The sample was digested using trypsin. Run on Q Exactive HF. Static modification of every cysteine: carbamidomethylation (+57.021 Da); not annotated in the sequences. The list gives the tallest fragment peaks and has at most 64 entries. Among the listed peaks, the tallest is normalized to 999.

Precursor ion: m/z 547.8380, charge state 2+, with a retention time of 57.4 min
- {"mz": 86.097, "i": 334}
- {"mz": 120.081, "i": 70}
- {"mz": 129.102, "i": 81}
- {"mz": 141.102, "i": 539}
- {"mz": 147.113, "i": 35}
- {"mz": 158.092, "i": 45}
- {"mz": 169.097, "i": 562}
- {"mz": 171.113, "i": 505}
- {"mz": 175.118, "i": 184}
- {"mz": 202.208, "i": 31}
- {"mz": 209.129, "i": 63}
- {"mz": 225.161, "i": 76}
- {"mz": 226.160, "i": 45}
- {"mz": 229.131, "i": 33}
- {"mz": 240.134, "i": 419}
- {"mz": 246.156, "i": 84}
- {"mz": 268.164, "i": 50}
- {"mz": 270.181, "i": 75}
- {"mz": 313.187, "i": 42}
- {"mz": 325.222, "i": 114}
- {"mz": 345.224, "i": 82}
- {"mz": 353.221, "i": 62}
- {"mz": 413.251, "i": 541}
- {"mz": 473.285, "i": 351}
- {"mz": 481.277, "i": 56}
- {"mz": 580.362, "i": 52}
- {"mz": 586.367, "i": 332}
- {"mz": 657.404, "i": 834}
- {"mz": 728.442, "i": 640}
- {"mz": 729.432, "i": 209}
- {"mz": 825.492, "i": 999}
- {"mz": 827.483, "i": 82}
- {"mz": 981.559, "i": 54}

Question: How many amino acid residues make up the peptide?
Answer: 11 residues.

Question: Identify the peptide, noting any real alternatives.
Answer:
#1 IGVPAAIQVAR, confident, 99%

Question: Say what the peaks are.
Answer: 86.097 imm. L/I; 141.102 int(PA-CO); 158.092 y1-NH3; 169.097 int(PA); 171.113 b2; 175.118 y1; 229.131 y2-NH3; 240.134 int(PAA); 246.156 y2; 268.164 int(VPA); 270.181 b3; 313.187 int(AIQ); 345.224 y3; 353.221 int(PAAI); 413.251 y8++; 473.285 y4; 481.277 int(PAAIQ); 586.367 y5; 657.404 y6; 728.442 y7; 825.492 y8

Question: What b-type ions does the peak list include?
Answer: b2 and b3.

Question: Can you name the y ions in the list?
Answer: y1, y2, y3, y4, y5, y6, y7 and y8.

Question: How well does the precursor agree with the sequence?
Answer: Compared with the calculated m/z (547.8377), the error amounts to +0.6 ppm.

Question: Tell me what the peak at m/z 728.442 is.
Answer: m/z 728.442 is labelled y7, which refers to the last 7 residues (AAIQVAR), charge 1+.